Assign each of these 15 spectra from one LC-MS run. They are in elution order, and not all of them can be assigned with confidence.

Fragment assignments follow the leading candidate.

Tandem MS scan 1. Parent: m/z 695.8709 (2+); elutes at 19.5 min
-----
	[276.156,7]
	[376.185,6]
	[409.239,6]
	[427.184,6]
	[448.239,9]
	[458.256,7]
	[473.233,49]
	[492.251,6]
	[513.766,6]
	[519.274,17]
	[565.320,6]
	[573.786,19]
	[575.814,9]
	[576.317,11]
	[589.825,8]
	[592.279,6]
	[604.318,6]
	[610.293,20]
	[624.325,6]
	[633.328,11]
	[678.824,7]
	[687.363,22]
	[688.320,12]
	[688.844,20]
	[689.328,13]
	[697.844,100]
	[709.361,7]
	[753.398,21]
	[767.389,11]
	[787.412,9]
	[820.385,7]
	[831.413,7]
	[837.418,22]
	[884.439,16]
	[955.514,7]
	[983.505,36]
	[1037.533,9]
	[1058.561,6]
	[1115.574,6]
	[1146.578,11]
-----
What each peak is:
276.156 y2 +EK
448.239 y4 +TA
787.412 y7 +PEL
604.318 b5
1115.574 b10
513.766 b9-H2O 2+
687.363 precursor-NH3 2+
Call: GYLNRPELTAEK (90%)
Intensity explained: 11%
Backbone bonds with an ion: 3 of 11
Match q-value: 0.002
Precursor neutral mass: 1389.727 Da

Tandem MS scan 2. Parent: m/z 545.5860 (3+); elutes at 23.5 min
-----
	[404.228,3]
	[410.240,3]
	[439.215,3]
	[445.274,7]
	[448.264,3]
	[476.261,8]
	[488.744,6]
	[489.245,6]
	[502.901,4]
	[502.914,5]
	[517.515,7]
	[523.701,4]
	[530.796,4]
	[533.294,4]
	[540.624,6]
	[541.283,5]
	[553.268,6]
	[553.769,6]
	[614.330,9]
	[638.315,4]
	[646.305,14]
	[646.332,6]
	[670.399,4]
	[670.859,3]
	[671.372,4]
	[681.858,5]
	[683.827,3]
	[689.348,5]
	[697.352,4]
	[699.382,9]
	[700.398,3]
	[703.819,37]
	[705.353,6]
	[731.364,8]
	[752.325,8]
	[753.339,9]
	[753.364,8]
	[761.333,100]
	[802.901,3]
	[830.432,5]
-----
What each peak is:
445.274 y4
689.348 y6 +ED
488.744 y8 2+ +MR
553.268 y9 2+ +E
646.305 y10 2+ +W
703.819 y11 2+ +D
761.333 y12 2+ +D
752.325 y12-H2O 2+
489.245 y8 2+ iso1
553.769 y9 2+ iso1
Call: IDDWEMREDVQAK (99%)
Intensity explained: 56%
Backbone bonds with an ion: 7 of 12
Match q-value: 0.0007
Precursor neutral mass: 1633.736 Da

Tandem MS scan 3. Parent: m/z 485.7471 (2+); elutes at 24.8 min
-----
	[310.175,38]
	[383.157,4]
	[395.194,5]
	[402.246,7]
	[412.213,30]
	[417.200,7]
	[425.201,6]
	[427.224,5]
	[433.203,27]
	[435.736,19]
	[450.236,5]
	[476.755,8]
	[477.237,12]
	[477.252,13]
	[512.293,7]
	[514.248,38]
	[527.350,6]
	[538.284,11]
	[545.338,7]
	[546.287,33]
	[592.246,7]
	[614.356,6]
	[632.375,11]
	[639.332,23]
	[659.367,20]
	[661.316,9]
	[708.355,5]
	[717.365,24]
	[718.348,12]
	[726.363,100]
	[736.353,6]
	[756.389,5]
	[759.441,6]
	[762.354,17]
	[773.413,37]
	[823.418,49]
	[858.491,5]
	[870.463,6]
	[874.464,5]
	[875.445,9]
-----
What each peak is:
310.175 y2 +YK
425.201 y3 +D
538.284 y4 +L
639.332 y5 +T
726.363 y6 +S
823.418 y7 +P
412.213 y7 2+
433.203 b4
546.287 b5 +L
661.316 b6 +D
708.355 y6-H2O
477.237 precursor-NH3 2+
514.248 int. PSTLD
Call: FPSTLDYK (99%)
Intensity explained: 59%
Backbone bonds with an ion: 6 of 7
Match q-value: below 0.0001
Precursor neutral mass: 969.480 Da

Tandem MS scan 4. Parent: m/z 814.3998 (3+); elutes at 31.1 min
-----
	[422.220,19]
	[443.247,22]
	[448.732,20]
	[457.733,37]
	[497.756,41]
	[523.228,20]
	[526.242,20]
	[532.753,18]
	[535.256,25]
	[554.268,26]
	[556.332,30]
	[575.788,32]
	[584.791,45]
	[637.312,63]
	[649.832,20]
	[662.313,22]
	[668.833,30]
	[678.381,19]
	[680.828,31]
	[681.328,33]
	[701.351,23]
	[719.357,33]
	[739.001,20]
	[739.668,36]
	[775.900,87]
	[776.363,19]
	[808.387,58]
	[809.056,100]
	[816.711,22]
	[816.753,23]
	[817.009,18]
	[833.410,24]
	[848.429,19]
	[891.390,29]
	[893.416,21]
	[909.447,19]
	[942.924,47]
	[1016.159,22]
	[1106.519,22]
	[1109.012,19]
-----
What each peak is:
776.363 y6
891.390 y7 +D
637.312 y11 2+
680.828 y12 2+ +S
497.756 b8 2+
584.791 b10 2+ +SS
668.833 b12 2+ +PA
719.357 b13 2+ +T
775.900 b14 2+ +I
833.410 b15 2+ +D
532.753 b9-NH3 2+
575.788 b10-H2O 2+
808.387 precursor-H2O 3+
681.328 y12 2+ iso1
Call: RAYKDNFVSSPATIDNIMNER (90%)
Intensity explained: 44%
Backbone bonds with an ion: 7 of 20
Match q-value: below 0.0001
Precursor neutral mass: 2440.178 Da

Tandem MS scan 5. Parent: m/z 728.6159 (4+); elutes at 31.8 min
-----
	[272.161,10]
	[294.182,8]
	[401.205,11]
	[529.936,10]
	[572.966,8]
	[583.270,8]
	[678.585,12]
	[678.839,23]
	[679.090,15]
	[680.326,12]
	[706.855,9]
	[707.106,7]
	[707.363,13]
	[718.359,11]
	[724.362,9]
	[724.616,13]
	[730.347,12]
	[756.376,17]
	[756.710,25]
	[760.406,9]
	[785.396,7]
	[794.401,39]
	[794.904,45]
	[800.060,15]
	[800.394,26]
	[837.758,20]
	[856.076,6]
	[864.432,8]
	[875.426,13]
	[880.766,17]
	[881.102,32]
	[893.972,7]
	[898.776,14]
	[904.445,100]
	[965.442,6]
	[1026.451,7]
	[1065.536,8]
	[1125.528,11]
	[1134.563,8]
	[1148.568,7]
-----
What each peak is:
294.182 y2 +FK
760.406 y6
875.426 y7 +D
794.401 y14 2+
529.936 y14 3+
893.972 y16 2+ +AK
1065.536 y19 2+ +EDV
800.060 y21 3+ +MH
837.758 y22 3+ +L
880.766 y23 3+ +E
904.445 y24 3+ +A
678.585 y24 4+
272.161 b3 +SLA
401.205 b4 +E
1026.451 b9
1125.528 b10 +V
756.376 b21 3+
785.396 y14-H2O 2+
724.362 precursor-NH3 4+
678.839 y24 4+ iso1
679.090 y24 4+ iso2
724.616 precursor-NH3 4+ iso1
756.710 b21 3+ iso1
794.904 y14 2+ iso1
800.394 y21 3+ iso1
881.102 y23 3+ iso1
Call: SLAELMHEDVAKPEITGSKDDLTHFK (90%)
Intensity explained: 80%
Backbone bonds with an ion: 12 of 25
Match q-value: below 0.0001
Precursor neutral mass: 2910.434 Da

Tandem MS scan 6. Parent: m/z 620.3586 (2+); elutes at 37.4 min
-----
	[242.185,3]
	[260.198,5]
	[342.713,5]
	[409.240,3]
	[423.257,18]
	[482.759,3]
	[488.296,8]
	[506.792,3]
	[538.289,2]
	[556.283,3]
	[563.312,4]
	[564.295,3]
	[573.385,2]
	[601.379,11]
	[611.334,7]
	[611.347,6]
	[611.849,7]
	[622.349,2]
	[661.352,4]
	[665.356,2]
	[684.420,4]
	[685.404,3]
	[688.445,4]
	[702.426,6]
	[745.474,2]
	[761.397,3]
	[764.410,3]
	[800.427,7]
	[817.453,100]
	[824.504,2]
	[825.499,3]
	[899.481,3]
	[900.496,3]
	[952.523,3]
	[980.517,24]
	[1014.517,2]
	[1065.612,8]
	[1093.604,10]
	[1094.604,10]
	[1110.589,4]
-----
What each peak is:
260.198 y2 +LK
423.257 y3 +Y
538.289 y4 +D
899.481 y7 +FIT
488.296 b4
601.379 b5 +I
702.426 b6 +T
817.453 b7 +D
980.517 b8 +Y
1093.604 b9 +L
242.185 y2-H2O
952.523 y8-H2O
684.420 b6-H2O
685.404 b6-NH3
342.713 b6-H2O 2+
800.427 b7-NH3
573.385 a5
611.347 precursor-H2O 2+
611.849 precursor-NH3 2+
1094.604 b9 iso1
Call: RLAFITDYLK (99%)
Intensity explained: 78%
Backbone bonds with an ion: 7 of 9
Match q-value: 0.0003
From protein: Xylose isomerase (xylA, A0A444VT62)
Location: 123-132
Precursor neutral mass: 1238.703 Da

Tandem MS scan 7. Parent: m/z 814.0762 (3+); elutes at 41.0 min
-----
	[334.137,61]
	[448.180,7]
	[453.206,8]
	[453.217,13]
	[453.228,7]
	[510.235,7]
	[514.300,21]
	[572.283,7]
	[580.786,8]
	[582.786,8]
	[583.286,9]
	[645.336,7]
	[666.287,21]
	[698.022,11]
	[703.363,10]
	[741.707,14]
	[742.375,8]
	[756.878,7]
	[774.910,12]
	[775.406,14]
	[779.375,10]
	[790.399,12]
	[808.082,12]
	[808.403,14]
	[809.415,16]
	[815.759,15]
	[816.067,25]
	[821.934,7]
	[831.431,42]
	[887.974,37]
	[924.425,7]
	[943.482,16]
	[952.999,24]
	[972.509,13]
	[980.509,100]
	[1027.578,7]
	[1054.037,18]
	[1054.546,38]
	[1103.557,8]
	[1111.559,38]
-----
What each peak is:
831.431 y15 2+
887.974 y16 2+ +L
980.509 y18 2+ +GQ
1054.037 y19 2+ +F
1111.559 y20 2+ +D
790.399 y21 3+ +F
334.137 b3 +AFD
666.287 b6 +FGQ
779.375 b7 +L
943.482 y17-NH3 2+
808.082 precursor-H2O 3+
808.403 precursor-NH3 3+
448.180 int. DFGQ
1054.546 y19 2+ iso1
Call: AFDFGQLNATLVGNINDM(ox)KIDK (60%)
Precursor neutral mass: 2439.207 Da

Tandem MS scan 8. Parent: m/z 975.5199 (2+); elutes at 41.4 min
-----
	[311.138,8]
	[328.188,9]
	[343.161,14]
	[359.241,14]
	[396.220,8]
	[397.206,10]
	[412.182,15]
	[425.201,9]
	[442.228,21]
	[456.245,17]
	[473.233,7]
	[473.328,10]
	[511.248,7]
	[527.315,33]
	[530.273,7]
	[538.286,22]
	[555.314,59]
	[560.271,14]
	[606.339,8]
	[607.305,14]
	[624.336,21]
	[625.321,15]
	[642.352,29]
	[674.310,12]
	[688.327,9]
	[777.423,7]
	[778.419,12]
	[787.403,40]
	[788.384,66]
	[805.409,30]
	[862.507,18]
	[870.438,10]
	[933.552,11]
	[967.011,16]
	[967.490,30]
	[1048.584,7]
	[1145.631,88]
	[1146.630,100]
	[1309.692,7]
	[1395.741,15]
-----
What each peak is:
359.241 y3 +IAR
862.507 y7
933.552 y8 +A
1048.584 y9 +D
1145.631 y10 +P
1395.741 y12 +SY
328.188 b3 +VLD
442.228 b4 +N
555.314 b5 +L
642.352 b6 +S
805.409 b7 +Y
425.201 b4-NH3
538.286 b5-NH3
624.336 b6-H2O
625.321 b6-NH3
787.403 b7-H2O
788.384 b7-NH3
527.315 a5
967.011 precursor-NH3 2+
343.161 int. LDN
456.245 int. LDNL
674.310 int. PDANYI
1146.630 y10 iso1
Call: VLDNLSYPDANYILIAR (99%)
Intensity explained: 78%
Backbone bonds with an ion: 9 of 16
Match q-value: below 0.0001
Precursor neutral mass: 1949.025 Da

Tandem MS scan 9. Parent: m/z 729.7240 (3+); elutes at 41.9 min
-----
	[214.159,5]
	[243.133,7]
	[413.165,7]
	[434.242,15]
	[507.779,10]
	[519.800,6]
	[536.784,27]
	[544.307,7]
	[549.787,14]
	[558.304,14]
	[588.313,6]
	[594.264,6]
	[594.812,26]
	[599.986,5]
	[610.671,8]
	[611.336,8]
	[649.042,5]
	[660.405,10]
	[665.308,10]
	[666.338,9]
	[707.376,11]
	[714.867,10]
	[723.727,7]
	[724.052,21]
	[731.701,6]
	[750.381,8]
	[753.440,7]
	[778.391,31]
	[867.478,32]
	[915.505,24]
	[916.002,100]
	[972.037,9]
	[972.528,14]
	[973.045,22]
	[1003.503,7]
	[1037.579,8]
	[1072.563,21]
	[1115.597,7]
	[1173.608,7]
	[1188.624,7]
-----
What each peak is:
660.405 y6
1072.563 y10
536.784 y10 2+
1173.608 y11 +T
753.440 b7
867.478 b8 +N
434.242 b8 2+
507.779 b9 2+ +F
1115.597 b10 +T
558.304 b10 2+
549.787 b10-NH3 2+
723.727 precursor-H2O 3+
724.052 precursor-NH3 3+
413.165 int. PADE
Call: FGRPVVPNFTPADEPFVIGK (90%)
Intensity explained: 35%
Backbone bonds with an ion: 5 of 19
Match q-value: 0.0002
From protein: 1-deoxy-D-xylulose-5-phosphate synthase (dxs_2, A0AAC9GIG9)
Location: 168-187
Precursor neutral mass: 2186.150 Da

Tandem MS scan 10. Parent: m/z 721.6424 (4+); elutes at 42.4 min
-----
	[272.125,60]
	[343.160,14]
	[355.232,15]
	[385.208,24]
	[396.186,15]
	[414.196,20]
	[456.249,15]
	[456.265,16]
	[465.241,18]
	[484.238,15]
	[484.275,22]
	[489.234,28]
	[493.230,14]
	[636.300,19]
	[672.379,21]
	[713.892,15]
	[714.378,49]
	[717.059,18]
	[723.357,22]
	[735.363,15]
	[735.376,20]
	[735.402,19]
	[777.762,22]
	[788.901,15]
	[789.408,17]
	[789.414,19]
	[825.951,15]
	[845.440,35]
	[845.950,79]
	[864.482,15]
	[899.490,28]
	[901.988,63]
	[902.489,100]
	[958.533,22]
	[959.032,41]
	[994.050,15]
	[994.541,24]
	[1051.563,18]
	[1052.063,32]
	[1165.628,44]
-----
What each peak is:
788.901 y15 2+
845.440 y16 2+ +I
901.988 y17 2+ +I
958.533 y18 2+ +I
994.050 y19 2+ +A
1051.563 y20 2+ +D
272.125 b3 +AEA
385.208 b4 +L
484.275 b5 +V
343.160 int. AGVD
355.232 int. ALVA
789.408 y15 2+ iso1
902.489 y17 2+ iso1
959.032 y18 2+ iso1
1052.063 y20 2+ iso1
Call: AEALVAAGVDAIIIDTAHGHTEGVVNVLK (90%)
Intensity explained: 46%
Backbone bonds with an ion: 9 of 28
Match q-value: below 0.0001
From protein: Inosine-5'-monophosphate dehydrogenase (guaB, A0A444VY22)
Location: 237-265
Precursor neutral mass: 2882.540 Da

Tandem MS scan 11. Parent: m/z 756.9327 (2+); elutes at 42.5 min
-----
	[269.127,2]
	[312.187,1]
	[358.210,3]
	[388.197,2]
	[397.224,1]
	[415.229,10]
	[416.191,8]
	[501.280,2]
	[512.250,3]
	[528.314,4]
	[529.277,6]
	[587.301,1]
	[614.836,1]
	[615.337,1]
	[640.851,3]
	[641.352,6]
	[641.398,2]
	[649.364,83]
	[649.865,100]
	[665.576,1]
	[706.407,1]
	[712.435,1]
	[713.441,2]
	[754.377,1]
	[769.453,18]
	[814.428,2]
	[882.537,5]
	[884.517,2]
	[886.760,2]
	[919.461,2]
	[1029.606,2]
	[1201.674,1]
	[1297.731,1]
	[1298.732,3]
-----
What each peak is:
358.210 y4
415.229 y5 +G
528.314 y6 +I
641.398 y7 +L
712.435 y8 +A
769.453 y9 +G
882.537 y10 +I
1029.606 y11 +F
1297.731 y14 +PGN
649.364 y14 2+
312.187 b3 +TIP
640.851 y14-NH3 2+
416.191 int. PGNF
529.277 int. PGNFI
641.352 y14-NH3 2+ iso1
649.865 y14 2+ iso1
713.441 y8 iso1
1298.732 y14 iso1
Call: TIPGNFIGALIGPGGK isolated at M+1 (90%)
Intensity explained: 91%
Backbone bonds with an ion: 10 of 15
Precursor neutral mass: 1511.851 Da (M+1 peak)

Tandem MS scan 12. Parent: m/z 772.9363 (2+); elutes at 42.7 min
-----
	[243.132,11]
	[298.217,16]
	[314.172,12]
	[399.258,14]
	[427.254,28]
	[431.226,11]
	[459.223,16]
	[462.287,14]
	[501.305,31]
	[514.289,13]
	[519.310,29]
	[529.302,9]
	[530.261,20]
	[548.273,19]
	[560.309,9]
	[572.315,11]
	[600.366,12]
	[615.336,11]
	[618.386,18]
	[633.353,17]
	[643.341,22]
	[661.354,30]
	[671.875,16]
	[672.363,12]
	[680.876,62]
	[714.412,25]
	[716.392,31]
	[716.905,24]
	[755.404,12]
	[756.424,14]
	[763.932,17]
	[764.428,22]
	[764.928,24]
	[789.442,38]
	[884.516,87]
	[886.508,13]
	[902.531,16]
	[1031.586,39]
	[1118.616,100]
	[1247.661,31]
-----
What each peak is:
661.354 y6
789.442 y7 +K
902.531 y8 +L
530.261 b4
643.341 b5 +I
756.424 b6 +L
884.516 b7 +K
572.315 y5-H2O
763.932 precursor-H2O 2+
764.428 precursor-NH3 2+
764.928 precursor-NH3 2+ iso1
Call: (ac)-MKDIILKAENISK (90%)
Intensity explained: 31%
Backbone bonds with an ion: 4 of 12
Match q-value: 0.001
Precursor neutral mass: 1543.858 Da

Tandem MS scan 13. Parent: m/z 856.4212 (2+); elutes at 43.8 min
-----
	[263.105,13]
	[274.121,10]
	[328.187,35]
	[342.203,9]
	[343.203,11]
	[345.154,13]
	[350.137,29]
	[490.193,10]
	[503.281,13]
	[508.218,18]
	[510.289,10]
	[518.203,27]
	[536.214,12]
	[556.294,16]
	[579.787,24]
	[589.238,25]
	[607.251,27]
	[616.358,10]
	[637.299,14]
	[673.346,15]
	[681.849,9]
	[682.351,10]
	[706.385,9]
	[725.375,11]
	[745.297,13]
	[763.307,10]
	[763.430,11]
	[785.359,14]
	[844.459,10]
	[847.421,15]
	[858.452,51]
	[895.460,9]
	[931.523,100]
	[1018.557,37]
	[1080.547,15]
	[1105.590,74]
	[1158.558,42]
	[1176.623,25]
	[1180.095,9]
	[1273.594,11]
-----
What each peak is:
503.281 y5
616.358 y6 +I
763.430 y7 +F
931.523 y9 +PA
1018.557 y10 +S
1105.590 y11 +S
1176.623 y12 +A
681.849 y13 2+ +W
725.375 y14 2+ +S
263.105 b2 +DF
350.137 b3 +S
536.214 b4 +W
607.251 b5 +A
673.346 y13-NH3 2+
518.203 b4-H2O
589.238 b5-H2O
763.307 b7-H2O
508.218 a4
847.421 precursor-H2O 2+
342.203 int. ILD
345.154 int. SWA
682.351 y13 2+ iso1
Call: DFSWASSPAFILDGAK (99%)
Intensity explained: 62%
Backbone bonds with an ion: 9 of 15
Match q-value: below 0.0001
Precursor neutral mass: 1710.828 Da

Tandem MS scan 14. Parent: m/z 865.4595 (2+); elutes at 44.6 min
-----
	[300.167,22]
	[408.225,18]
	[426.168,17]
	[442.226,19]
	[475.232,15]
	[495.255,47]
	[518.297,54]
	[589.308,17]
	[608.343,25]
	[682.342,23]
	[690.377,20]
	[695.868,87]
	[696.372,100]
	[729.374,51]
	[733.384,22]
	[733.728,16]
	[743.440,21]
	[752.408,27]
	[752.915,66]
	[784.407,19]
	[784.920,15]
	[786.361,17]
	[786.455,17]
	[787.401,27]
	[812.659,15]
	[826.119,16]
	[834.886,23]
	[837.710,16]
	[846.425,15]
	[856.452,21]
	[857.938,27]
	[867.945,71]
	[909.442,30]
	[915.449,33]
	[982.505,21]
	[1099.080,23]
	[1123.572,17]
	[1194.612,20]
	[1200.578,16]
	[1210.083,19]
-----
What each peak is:
408.225 y3 +FNK
495.255 y4 +S
608.343 y5 +I
909.442 y7 +WD
1123.572 y9 +TI
1194.612 y10 +A
695.868 y12 2+ +PV
752.408 y13 2+ +L
518.297 b5-H2O
690.377 b7-H2O
856.452 precursor-H2O 2+
696.372 y12 2+ iso1
Call: EPLPVATIWDISFNK (99%)
Intensity explained: 41%
Backbone bonds with an ion: 8 of 14
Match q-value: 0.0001
Precursor neutral mass: 1728.904 Da

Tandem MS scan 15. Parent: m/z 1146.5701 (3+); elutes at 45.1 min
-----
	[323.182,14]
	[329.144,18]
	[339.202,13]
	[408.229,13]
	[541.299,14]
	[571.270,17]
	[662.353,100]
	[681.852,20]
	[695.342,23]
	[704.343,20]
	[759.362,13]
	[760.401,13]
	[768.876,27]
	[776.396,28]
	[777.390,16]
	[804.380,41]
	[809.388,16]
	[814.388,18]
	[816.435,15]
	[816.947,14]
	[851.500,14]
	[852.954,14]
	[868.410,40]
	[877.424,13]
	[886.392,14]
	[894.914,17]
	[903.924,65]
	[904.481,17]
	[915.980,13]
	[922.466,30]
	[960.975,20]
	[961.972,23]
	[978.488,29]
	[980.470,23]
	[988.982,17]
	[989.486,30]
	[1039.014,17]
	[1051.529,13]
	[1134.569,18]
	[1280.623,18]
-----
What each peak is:
662.353 y6
776.396 y7 +N
978.488 y9 +TT
1134.569 y11 +GV
681.852 y13 2+ +LD
816.435 y16 2+ +LGV
915.980 y18 2+ +QA
408.229 b3 +FFI
695.342 b6 +DTA
809.388 b7 +N
922.466 b8 +L
759.362 y7-NH3
329.144 int. EAQ
Call: FFIDTANLQDIEEAQALGVLDGVTTNPSLM(ox)AK (90%)
Intensity explained: 37%
Backbone bonds with an ion: 11 of 31
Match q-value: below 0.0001
Precursor neutral mass: 3436.688 Da

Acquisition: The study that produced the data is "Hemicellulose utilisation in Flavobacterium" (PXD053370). The specimen is from Flavobacterium sp. F52. Recorded for this sample: strain: DSM2064 (UW101); material: whole cells; medium: minimal A medium with xyloglucan. Cleavage enzyme: trypsin. Note that the instrument was Orbitrap Fusion.